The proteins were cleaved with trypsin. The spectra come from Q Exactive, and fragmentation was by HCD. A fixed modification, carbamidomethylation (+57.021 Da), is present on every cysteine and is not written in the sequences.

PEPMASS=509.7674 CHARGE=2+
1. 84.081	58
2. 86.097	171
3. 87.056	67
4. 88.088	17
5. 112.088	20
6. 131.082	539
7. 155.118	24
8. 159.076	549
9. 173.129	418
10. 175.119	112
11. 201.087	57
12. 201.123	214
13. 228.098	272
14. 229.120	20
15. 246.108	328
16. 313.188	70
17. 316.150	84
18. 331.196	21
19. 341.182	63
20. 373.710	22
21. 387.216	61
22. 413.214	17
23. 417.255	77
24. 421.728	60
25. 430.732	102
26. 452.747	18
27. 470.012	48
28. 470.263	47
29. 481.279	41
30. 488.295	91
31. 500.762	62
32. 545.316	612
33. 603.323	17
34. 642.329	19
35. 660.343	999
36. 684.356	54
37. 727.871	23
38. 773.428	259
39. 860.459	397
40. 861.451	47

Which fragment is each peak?
y(1): 175.119
y(2): 417.255
y(3): 488.295
y(4): 545.316
y(5): 660.343
y(6): 773.428
y(6)++: 387.216
y(7): 860.459
y(7)++: 430.732
b(2): 159.076
b(3): 246.108
y(5)-H2O: 642.329
y(7)-H2O++: 421.728
b(3)-H2O: 228.098
b(4)-H2O: 341.182
a(2): 131.082
parent-H2O++: 500.762
internal SL-CO: 173.129
internal SL: 201.123
internal LD: 229.120
internal SLD: 316.150
imm(L/I): 86.097
imm(R-NH3): 112.088

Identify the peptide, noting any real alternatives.
SASLDGAK(gg)R
How sure: 0.99

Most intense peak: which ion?
Ion: y(5). m/z: 660.343. Corresponds to the last 5 residues (DGAKR), charge 1+.

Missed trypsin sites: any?
Missed sites: 0.

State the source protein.
Dual specificity protein phosphatase 1 (Dusp1, P28563), residues 90 to 98.

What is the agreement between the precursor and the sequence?
Calculated m/z: 509.7674; error: -0.1 ppm.